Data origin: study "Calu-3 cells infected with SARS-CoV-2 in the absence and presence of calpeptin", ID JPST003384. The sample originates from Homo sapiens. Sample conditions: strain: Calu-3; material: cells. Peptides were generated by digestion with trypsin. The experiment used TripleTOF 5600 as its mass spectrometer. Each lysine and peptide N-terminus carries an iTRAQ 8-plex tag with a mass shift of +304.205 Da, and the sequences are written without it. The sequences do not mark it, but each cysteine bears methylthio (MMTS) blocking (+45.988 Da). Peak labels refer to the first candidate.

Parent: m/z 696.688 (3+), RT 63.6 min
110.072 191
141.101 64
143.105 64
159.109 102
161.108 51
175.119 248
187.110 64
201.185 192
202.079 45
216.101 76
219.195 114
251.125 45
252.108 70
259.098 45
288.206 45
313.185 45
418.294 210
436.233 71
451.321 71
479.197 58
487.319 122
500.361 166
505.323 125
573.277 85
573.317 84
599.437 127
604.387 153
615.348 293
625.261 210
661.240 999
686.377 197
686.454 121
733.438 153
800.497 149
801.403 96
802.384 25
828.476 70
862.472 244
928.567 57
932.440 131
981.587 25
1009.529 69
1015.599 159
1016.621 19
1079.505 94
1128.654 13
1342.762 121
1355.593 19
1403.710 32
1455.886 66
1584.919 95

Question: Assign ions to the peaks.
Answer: 175.119 is y(1), 436.233 is y(3), 686.377 is y(5), 801.403 is y(6), 932.440 is y(7), 1079.505 is y(8), 1355.593 is y(10), 418.294 is b(1), 505.323 is b(2), 604.387 is b(3), 733.438 is b(4), 862.472 is b(5), 487.319 is b(2)-18, 110.072 is H immonium

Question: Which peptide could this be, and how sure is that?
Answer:
1. LSVEEFFMDLHNFR: 99%

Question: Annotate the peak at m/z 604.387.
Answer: The peak at m/z 604.387 is assigned to b(3), which represents the first 3 residues (LSV), charge 1+.

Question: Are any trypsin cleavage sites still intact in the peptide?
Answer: Count: 0.

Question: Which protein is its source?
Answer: Protein diaphanous homolog 1 (DIAPH1, O60610), residues 1129 to 1142.

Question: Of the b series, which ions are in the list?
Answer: b1, b2, b3, b4 and b5.